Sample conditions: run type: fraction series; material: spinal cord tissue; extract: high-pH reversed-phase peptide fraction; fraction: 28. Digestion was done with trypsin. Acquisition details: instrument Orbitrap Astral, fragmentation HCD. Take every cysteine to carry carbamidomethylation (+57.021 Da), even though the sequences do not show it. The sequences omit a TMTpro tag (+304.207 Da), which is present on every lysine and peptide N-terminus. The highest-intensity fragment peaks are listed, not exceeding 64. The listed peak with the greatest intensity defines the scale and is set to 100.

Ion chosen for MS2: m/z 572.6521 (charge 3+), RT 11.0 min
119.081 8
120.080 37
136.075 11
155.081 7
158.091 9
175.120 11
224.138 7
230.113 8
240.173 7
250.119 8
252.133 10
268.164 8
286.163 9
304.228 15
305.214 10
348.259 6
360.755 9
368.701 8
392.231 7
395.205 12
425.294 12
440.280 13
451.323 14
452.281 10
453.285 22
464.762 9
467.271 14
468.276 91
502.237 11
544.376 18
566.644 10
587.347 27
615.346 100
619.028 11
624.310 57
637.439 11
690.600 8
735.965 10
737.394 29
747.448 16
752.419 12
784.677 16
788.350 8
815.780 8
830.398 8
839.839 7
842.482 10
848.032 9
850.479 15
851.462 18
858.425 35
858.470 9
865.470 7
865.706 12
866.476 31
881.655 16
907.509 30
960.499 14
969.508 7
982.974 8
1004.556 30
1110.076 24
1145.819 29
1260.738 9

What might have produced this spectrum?
YFPPGILTQYGR (prob. 99%)

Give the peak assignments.
175.120 -> y(1), 395.205 -> y(3), 624.310 -> y(5), 737.394 -> y(6), 850.479 -> y(7), 907.509 -> y(8), 1004.556 -> y(9), 468.276 -> b(1), 615.346 -> b(2), 866.476 -> b(5), 158.091 -> y(1)-NH3, 440.280 -> a(1), 587.347 -> a(2), 566.644 -> p-H2O^3, 155.081 -> PG internal, 230.113 -> TQ internal, 252.133 -> PPG internal, 268.164 -> PGI internal, 120.080 -> immonium F, 136.075 -> immonium Y, 305.214 -> tag ion

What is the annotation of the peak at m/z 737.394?
For m/z 737.394, the assignment is y(6): the last 6 residues (LTQYGR), charge 1+.

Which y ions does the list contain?
y1, y3, y5, y6, y7, y8 and y9.

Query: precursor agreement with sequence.
Theoretical m/z = 572.6529, thus error = -1.3 ppm.

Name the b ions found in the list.
b1, b2 and b5.